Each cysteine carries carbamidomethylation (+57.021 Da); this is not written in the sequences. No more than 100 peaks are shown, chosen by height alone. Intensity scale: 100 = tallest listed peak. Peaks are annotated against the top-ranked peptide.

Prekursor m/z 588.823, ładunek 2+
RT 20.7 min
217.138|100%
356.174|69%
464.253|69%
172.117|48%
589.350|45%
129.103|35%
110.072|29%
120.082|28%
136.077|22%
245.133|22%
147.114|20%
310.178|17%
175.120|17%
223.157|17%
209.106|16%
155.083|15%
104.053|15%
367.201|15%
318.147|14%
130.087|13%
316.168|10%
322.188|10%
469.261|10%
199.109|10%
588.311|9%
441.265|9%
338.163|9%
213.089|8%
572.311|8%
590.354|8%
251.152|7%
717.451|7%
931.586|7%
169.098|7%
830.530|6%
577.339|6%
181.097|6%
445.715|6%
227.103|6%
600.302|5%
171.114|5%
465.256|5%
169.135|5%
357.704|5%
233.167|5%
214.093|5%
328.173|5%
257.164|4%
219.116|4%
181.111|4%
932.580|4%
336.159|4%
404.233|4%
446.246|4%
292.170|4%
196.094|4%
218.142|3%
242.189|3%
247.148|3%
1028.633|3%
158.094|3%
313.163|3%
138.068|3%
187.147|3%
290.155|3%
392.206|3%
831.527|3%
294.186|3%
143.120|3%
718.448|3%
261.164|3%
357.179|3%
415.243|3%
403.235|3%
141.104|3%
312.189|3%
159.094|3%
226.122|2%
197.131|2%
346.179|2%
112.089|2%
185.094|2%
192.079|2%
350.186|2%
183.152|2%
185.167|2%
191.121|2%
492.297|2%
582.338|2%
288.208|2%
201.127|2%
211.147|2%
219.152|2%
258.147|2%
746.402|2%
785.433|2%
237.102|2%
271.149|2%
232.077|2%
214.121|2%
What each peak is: 147.114 [y1 +K] | 310.178 [y2 +Y] | 367.201 [y3 +G] | 464.253 [y4 +P] | 577.339 [y5 +I] | 357.704 [y6 2+ +H] | 785.433 [y7 +A] | 245.133 [b2 +MI] | 392.206 [b3 +F] | 600.302 [b5 +AH] | 129.103 [y1-H2O] | 130.087 [y1-NH3] | 292.170 [y2-H2O] | 446.246 [y4-H2O] | 217.138 [a2] | 155.083 [internal-PG] | 181.111 [internal-AH-CO] | 183.152 [internal-IP-CO] | 191.121 [internal-FA-CO] | 209.106 [internal-AH] | 211.147 [internal-IP] | 219.116 [internal-FA] | 223.157 [internal-HI-CO] | 233.167 [internal-IF-CO] | 251.152 [internal-HI] | 261.164 [internal-IF] | 318.147 [internal-PGY] | 322.188 [internal-AHI] | 356.174 [internal-FAH] | 469.261 [internal-IFAH] | 104.053 [imm(M)] | 110.072 [imm(H)] | 120.082 [imm(F)] | 136.077 [imm(Y)] | 218.142 [a2 isotope] | 357.179 [internal-FAH isotope] | 465.256 [y4 isotope]
ID: MIFAHIPGYK
Certainty: near certain, 99%
Modifications: none | Formula: C57H85N13O12S | Theoretical neutral mass: 1175.6161 Da | Explained intensity: 63% | Bonds covered: 8 of 9 | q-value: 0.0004 | Species: Clonorchis sinensis | Neutral mass: 1175.631 Da
Another precursor seems to contribute: FPTLKPAFVR, charge 2, m/z 588.36; its peaks: 175.120 [y1] | 346.179 [b3] | 492.297 [y4] | 589.350 [y5] | 717.451 [y6] | 830.530 [y7] | 931.586 [y8] | 1028.633 [y9]

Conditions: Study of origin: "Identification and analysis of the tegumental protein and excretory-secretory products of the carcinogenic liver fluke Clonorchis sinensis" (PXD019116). The study's record names Rattus norvegicus and Clonorchis sinensis. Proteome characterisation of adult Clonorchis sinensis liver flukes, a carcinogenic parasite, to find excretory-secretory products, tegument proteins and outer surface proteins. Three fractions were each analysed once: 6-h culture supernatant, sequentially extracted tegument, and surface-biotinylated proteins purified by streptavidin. Sample details: time: adult stage. For digestion, trypsin was used. Instrument of acquisition: LTQ Orbitrap Elite.